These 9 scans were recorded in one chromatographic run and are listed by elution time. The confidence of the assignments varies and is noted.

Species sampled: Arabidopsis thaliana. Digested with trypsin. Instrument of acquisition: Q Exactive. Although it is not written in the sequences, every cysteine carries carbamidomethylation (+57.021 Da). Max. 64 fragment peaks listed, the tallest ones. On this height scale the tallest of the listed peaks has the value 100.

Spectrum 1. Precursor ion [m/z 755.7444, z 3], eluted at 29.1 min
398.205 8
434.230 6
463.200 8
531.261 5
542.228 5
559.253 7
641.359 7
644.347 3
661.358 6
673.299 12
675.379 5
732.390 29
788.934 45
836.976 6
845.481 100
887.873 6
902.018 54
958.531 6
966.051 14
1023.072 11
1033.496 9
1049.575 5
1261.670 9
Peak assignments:
  641.36 y6
  675.38 y13++
  732.39 y14++ +N
  788.93 y15++ +L
  845.48 y16++ +L
  902.02 y17++ +I
  966.05 y18++ +Q
  1023.07 y19++ +N
  463.20 b4
  1261.67 y12-NH3
  836.98 y16-NH3++
  559.25 b5-NH3
  398.21 internal-PN(deam)GK
Assignment: GYNQILLNARPNGVNPN(deam)GKPK
Posterior probability: 0.65
Also possible: GYNQILLNARPN(deam)GVNPNGKPK, 0.15
The doubt is over which residue is modified.
Neutral mass: 2264.211 Da

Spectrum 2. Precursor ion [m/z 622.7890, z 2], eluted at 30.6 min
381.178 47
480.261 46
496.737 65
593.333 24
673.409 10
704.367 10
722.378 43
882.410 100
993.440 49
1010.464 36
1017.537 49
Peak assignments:
  381.18 y3 +M(diox)AK
  593.33 y5 +LV
  722.38 y6 +E
  882.41 y7 +C
  1010.46 y8 +Q
  704.37 y6-H2O
  993.44 y8-NH3
  496.74 y8-H2O++
Assignment: SFQCELVM(diox)AK
Posterior probability: 0.85
Also possible: none
PTMs: dioxidation on M8
Formula: C52H85N13O18S2
Mass error: +4.6 ppm
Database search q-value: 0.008
Neutral mass: 1243.563 Da

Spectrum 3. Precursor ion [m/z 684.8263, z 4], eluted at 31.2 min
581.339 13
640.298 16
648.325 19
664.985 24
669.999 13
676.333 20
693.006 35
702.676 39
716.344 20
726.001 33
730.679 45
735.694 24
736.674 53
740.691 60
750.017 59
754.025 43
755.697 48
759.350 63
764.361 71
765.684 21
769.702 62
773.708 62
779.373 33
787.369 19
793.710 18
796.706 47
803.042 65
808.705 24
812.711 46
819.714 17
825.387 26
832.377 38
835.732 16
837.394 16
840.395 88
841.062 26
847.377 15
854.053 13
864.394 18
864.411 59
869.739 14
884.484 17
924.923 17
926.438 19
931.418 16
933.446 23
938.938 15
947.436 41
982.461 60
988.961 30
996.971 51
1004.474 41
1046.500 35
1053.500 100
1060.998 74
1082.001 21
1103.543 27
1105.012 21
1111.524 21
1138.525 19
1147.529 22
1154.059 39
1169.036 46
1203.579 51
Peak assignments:
  933.45 y9
  1046.50 b11
  787.37 y15-H2O++
  837.39 y16-NH3++
Assignment: IDMAMASAAALVAAQCVEAAEIMGADR
Posterior probability: 0.40
Also possible: none
Neutral mass: 2735.276 Da

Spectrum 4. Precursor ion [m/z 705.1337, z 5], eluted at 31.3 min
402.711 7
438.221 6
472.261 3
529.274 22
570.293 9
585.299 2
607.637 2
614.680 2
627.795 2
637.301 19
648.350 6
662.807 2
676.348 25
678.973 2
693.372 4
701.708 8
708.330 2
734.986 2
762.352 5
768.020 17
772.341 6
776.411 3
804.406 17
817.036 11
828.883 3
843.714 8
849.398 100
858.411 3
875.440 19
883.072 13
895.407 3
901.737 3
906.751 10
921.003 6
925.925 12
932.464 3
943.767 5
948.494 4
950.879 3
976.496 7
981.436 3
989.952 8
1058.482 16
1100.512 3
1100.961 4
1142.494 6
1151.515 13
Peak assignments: no ion series assigned
Assignment: not identified
Neutral mass: 3520.632 Da

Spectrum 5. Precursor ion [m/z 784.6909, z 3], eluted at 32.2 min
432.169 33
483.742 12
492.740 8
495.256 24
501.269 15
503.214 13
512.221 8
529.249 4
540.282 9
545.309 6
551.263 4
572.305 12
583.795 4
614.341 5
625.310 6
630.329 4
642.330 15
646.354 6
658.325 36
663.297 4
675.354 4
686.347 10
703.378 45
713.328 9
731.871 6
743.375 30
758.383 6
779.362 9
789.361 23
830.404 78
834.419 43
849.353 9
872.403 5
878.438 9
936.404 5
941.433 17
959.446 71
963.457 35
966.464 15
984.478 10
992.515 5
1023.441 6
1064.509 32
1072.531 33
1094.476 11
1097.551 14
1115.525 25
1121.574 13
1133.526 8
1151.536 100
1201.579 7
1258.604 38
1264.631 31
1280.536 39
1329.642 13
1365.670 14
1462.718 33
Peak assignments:
  501.27 y5
  572.31 y6 +A
  686.35 y7 +N
  743.38 y8 +G
  830.40 y9 +S
  959.45 y10 +E
  1072.53 y11 +L
  1201.58 y12 +E
  1258.60 y13 +G
  1329.64 y14 +A
  658.33 b6
  789.36 b7 +M
  936.40 b8 +M(ox)
  1023.44 b9 +S
  1094.48 b10 +A
  1280.54 b12 +GE
  941.43 y10-H2O
  872.40 b8-CH4SO
  630.33 a6
Assignment: M(diox)GINPIMM(ox)SAGELESGNAGEPAK
Posterior probability: 0.70
Also possible: MGINPIM(diox)M(ox)SAGELESGNAGEPAK, 0.05
The doubt is over which residue is modified.
Neutral mass: 2351.051 Da

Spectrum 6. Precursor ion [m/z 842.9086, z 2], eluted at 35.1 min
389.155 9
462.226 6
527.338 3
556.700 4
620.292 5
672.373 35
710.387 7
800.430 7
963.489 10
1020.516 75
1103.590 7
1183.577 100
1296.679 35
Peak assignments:
  462.23 y4
  672.37 y6 +PL
  800.43 y7 +Q
  963.49 y8 +Y
  1020.52 y9 +G
  1183.58 y10 +Y
  1296.68 y11 +L
  389.16 b4
Assignment: AGEMLYGYQPLATRD
Posterior probability: 0.99
Also possible: none
PTMs: none
Formula: C74H113N19O24S
Mass error: +5.9 ppm
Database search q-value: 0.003
Neutral mass: 1683.803 Da

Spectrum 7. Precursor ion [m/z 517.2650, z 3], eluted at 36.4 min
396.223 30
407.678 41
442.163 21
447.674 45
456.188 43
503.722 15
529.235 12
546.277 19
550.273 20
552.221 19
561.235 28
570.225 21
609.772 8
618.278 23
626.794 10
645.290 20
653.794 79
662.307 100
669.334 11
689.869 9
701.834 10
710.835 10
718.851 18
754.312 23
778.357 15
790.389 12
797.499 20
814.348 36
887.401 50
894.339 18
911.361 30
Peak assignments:
  442.16 y3 +D(al)QR
  570.23 y4 +Q
  814.35 y6 +ML
  407.68 y6++
  626.79 y10++
  662.31 y11++ +A
  718.85 y12++ +L
  552.22 y4-H2O
  911.36 y7-NH3
  456.19 y7-NH3++
  618.28 y10-NH3++
  653.79 y11-NH3++
  396.22 internal-LAPN
Assignment: LLAPNLNMLQDQR and an aluminium ion in place of three protons (+23.958 Da), position not fixed by the fragments
Posterior probability: 0.90
Also possible: none
Neutral mass: 1548.773 Da

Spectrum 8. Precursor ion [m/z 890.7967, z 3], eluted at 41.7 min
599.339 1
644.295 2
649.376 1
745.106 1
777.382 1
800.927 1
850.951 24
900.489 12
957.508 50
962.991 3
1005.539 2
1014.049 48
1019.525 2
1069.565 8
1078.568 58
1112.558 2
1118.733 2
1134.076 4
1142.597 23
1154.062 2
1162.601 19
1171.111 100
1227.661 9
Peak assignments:
  599.34 y10++
  850.95 y14++
  900.49 y15++ +V
  957.51 y16++ +N
  1014.05 y17++ +I
  1078.57 y18++ +E
  1142.60 y19++ +Q
  1171.11 y20++ +G
  1227.66 y21++ +L
  644.30 b6
  1005.54 y17-NH3++
  1069.57 y18-H2O++
  1134.08 y19-NH3++
  1162.60 y20-NH3++
Assignment: DTLGQEINVTCE(me)VQQLLGNNRVR
Posterior probability: 0.20
Also possible: DTLGQEINVTCEVQQLLGNNR(me)VR, 0.15
The doubt is over which residue is modified.
Neutral mass: 2669.368 Da

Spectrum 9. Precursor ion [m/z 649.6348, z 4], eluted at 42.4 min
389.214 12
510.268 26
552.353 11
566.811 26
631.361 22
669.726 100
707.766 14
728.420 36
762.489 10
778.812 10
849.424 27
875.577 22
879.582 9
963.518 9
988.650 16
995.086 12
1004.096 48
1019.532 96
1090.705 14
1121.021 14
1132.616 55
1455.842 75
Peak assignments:
  389.21 y4
  631.36 y7 +GGK
  849.42 y8 +W(diox)
  1019.53 y10 +GI
  510.27 y10++
  1132.62 y11 +L
  566.81 y11++
  1455.84 y14 +PLI
  728.42 y14++
  1004.10 y19++
  669.73 y19+++
  778.81 y22+++ +LTL
  552.35 internal-PNIKV
Assignment: NFLTLPNIKVPLILGIW(diox)GGKGQGK
Posterior probability: 0.40
Also possible: none
Neutral mass: 2594.510 Da